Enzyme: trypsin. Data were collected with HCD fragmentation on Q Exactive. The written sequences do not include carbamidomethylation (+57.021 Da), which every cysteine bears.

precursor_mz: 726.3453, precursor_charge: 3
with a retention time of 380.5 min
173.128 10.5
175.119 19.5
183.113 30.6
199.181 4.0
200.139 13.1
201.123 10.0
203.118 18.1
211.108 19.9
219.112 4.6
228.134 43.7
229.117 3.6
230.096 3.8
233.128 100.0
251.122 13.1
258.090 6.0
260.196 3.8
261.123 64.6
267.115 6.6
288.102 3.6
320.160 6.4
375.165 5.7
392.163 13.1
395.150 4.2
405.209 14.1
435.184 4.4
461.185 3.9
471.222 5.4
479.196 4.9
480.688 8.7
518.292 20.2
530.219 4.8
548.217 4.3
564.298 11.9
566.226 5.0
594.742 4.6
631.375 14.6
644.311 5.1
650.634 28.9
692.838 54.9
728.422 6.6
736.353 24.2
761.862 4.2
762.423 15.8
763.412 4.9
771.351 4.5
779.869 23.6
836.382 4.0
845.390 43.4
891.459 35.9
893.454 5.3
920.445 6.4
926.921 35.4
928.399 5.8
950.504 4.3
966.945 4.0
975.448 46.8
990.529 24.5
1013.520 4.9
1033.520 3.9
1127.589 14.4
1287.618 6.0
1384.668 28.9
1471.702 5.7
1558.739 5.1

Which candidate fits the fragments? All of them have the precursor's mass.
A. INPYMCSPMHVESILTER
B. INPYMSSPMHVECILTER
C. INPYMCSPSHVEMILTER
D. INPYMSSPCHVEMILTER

Answer: D

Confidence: almost certain, 99%
Assignments:
y1: 175.119
a2: 200.139
internal VE-CO: 201.123
b2-NH3: 211.108
b2: 228.134
internal VE: 229.117
internal PC-CO: 230.096
internal PY-CO: 233.128
internal PC: 258.090
internal PY: 261.123
internal NPY: 375.165
internal PYM: 392.163
internal PCH: 395.150
y3: 405.209
b4-NH3: 471.222
internal PYMS: 479.196
y4: 518.292
y9 2+: 564.298
internal PYMSS: 566.226
y5: 631.375
y10 2+: 644.311
y16 3+: 650.634
y11 2+: 692.838
y12 2+: 736.353
y6: 762.423
y13-NH3 2+: 771.351
y13 2+: 779.869
y14-H2O 2+: 836.382
y14 2+: 845.390
y7: 891.459
y15 2+: 926.921
y16 2+: 975.448
y8: 990.529
y9: 1127.589
y10: 1287.618
y11: 1384.668
y12: 1471.702
y13: 1558.739